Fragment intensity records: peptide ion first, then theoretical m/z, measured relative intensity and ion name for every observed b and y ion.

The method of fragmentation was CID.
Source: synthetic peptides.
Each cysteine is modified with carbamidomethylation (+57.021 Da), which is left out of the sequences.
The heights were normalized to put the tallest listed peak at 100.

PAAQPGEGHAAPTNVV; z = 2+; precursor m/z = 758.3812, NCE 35
240.134	2	b3
368.193	18	b4
494.236	1	b11++
529.298	29	y5
542.762	1	b12++
574.788	2	y12++
593.286	3	b13++
600.335	10	y6
638.818	2	y13++
650.307	27	b14++
651.310	14	b7
671.372	1	y7
674.336	2	y14++
699.842	100	b15++
708.331	2	b8
709.855	3	y15++
808.431	2	y8
845.390	7	b9
865.453	8	y9
916.427	12	b10
987.464	56	b11
1051.517	2	y11
1148.569	43	y12
1185.565	2	b13
1276.628	1	y13
1347.665	1	y14

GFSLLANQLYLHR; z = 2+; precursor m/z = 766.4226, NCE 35
292.129	6	b3
312.178	18	y2
405.213	4	b4
425.262	38	y3
507.778	6	y8++
518.297	6	b5
564.320	10	y9++
588.325	57	y4
589.334	19	b6
620.862	16	y10++
664.378	31	y11++
701.409	41	y5
703.377	3	b7
737.912	4	y12++
829.468	24	y6
831.436	6	b8
943.511	66	y7
944.520	34	b9
1014.548	100	y8
1107.583	9	b10
1127.632	33	y9
1220.667	6	b11
1240.716	3	y10
1327.748	2	y11
1357.726	19	b12

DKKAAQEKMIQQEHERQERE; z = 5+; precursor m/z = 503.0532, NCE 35
217.106	9	y3++
244.129	9	b2
304.162	9	y2
328.493	13	y7+++
359.186	13	y5++
372.224	17	b3
386.203	4	b7++
423.707	17	y6++
424.564	13	b11+++
433.204	4	y3
443.261	4	b4
450.251	9	b8++
456.880	4	y10+++
467.250	13	b12+++
492.236	57	y7++
510.264	9	b13+++
514.298	9	b5
515.771	4	b9++
556.758	100	y8++
561.263	13	y4
572.313	13	b10++
598.965	9	b15+++
620.787	83	y9++
623.967	13	y14+++
636.342	9	b11++
642.357	4	b6
666.653	26	y15+++
684.816	74	y10++
690.332	13	y16+++
700.372	9	b12++
714.012	48	y17+++
717.364	4	y5
741.358	17	y11++
756.710	13	y18+++
764.893	4	b13++
771.400	4	b7
806.878	26	y12++

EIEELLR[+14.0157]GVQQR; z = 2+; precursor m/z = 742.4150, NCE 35
243.134	5	b2
303.178	3	y2
372.177	9	b3
379.225	5	y6++
431.236	12	y3
435.767	2	y7++
449.256	3	b7++
477.766	5	b8++
492.309	64	y8++
501.219	14	b4
527.301	2	b9++
530.305	6	y4
556.830	67	y9++
587.326	99	y5
591.330	7	b10++
614.303	20	b5
621.352	12	y10++
655.359	6	b11++
677.894	100	y11++
727.387	30	b6
757.443	3	y6
870.527	5	y7
897.504	18	b7
954.525	13	b8
983.611	2	y8
1053.594	27	b9
1112.653	1	y9
1181.652	22	b10
1241.696	2	y10
1309.711	30	b11
1354.780	3	y11

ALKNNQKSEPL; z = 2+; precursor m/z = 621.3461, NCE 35
229.155	67	y2
313.223	3	b3
358.197	2	y3
408.217	1	y7++
427.266	6	b4
507.272	14	b9++
529.285	74	y9++
541.309	9	b5
555.799	14	b10++
573.324	11	y5
585.828	12	y10++
669.368	7	b6
701.383	9	y6
797.463	26	b7
815.426	13	y7
884.495	4	b8
929.469	39	y8
1013.537	100	b9
1057.564	6	y9

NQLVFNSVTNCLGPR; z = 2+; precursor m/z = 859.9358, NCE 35
243.109	3	b2
272.172	12	y2
329.193	36	y3
356.193	28	b3
409.203	5	y7++
442.277	10	y4
455.261	34	b4
458.737	5	y8++
502.253	7	y9++
602.330	48	b5
632.809	10	y11++
682.343	7	y12++
716.351	43	y6
738.885	22	y13++
803.405	17	b7
817.398	83	y7
902.473	16	b8
916.467	24	y8
1003.499	59	y9
1117.542	57	y10
1264.610	100	y11
1277.594	7	b11
1363.679	29	y12
1390.678	24	b12
1447.700	10	b13
1476.763	12	y13
1544.753	3	b14

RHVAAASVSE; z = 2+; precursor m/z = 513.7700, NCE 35
148.060	1	y1
235.092	48	y2
294.167	4	b2
303.677	5	b6++
334.161	7	y3
347.193	6	b7++
393.236	17	b3
396.727	8	b8++
421.193	15	y4
435.719	20	y9++
440.243	88	b9++
464.273	28	b4
492.230	16	y5
535.310	15	b5
563.267	6	y6
606.347	39	b6
634.304	5	y7
693.379	13	b7
733.373	2	y8
792.448	100	b8
879.480	15	b9

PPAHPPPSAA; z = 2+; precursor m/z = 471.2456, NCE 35
161.092	8	y2
299.161	8	b6++
345.177	7	y4
347.687	12	b7++
374.193	2	y8++
391.203	42	b8++
403.209	89	b4
422.719	9	y9++
426.722	100	b9++
442.230	16	y5
500.262	4	b5
539.282	65	y6
597.314	8	b6
747.378	2	y8
781.399	15	b8
844.431	6	y9
852.436	5	b9

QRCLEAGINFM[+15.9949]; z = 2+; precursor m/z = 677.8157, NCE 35
285.167	6	b2
313.122	43	y2
408.195	3	b7++
427.165	51	y3
445.198	3	b3
464.737	3	b8++
521.759	7	b9++
540.249	9	y4
558.282	21	b4
595.293	43	b10++
597.270	31	y5
613.786	54	y10++
668.307	100	y6
687.324	29	b5
758.361	35	b6
797.350	14	y7
815.383	9	b7
910.434	4	y8
928.467	78	b8
1042.510	35	b9
1070.464	6	y9
1189.578	22	b10

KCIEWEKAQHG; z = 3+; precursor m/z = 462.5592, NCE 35
213.098	16	y2
270.648	13	y5++
289.133	3	b2
341.157	3	y3
359.173	3	b5++
402.217	6	b3
412.194	29	y4
428.209	100	y7++
492.730	6	y8++
523.260	6	b8++
531.260	13	b4
540.289	29	y5
549.272	32	y9++
587.290	26	b9++
629.288	100	y10++
655.819	6	b10++
669.331	10	y6
717.339	10	b5
846.381	10	b6
855.411	6	y7
984.453	3	y8
1045.514	3	b8

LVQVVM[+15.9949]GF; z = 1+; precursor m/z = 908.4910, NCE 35
341.218	15	b3
370.143	15	y3
440.287	39	b4
469.212	25	y4
539.355	58	b5
568.280	19	y5
686.391	100	b6
696.339	36	y6
743.412	67	b7

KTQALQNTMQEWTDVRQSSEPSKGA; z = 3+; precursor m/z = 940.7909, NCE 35
275.171	1	y3
362.203	1	y4
429.246	2	b4
459.256	19	y5
523.765	3	y10++
542.330	5	b5
573.299	24	y11++
588.299	4	y6
630.813	2	y12++
637.314	3	b11++
670.388	4	b6
675.331	2	y7
681.336	4	y13++
730.354	2	b12++
762.363	5	y8
774.376	11	y14++
780.877	2	b13++
784.431	6	b7
838.391	3	b14++
885.479	4	b8
887.925	4	b15++
890.421	3	y9
902.927	6	y16++
965.976	5	b16++
968.447	5	y17++
1016.519	4	b9
1018.971	8	y18++
1030.005	4	b17++
1046.522	4	y10
1073.521	7	b18++
1075.992	23	y19++
1117.037	10	b19++
1140.021	21	y20++
1144.578	3	b10
1145.591	10	y11
1181.558	100	b20++
1196.563	24	y21++
1230.085	2	b21++
1232.082	25	y22++
1260.618	4	y12
1273.620	26	b11
1296.111	19	y23++
1337.648	5	b23++
1346.635	37	y24++
1361.666	4	y13
1459.700	2	b12
1547.745	2	y14
1560.748	1	b13
1675.774	10	b14
1676.787	9	y15
1804.846	1	y16

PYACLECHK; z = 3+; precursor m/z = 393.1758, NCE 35
147.113	4	y1
222.605	6	y3++
261.123	7	b2
284.172	2	y2
287.126	1	y4++
332.160	3	b3
343.668	2	y5++
423.683	10	y6++
444.202	21	y3
459.202	54	y7++
492.191	23	b4
516.207	5	b8++
540.734	100	y8++
573.245	18	y4
605.275	8	b5
686.329	8	y5
734.318	3	b6
846.360	3	y6
894.348	1	b7

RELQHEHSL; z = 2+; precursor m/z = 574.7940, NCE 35
219.134	5	y2
243.121	2	y4++
356.193	28	y3
397.201	19	b6++
399.235	7	b3
465.731	98	b7++
485.235	9	y4
496.743	19	y8++
509.247	100	b8++
527.294	30	b4
622.294	16	y5
664.353	44	b5
793.395	74	b6
930.454	9	b7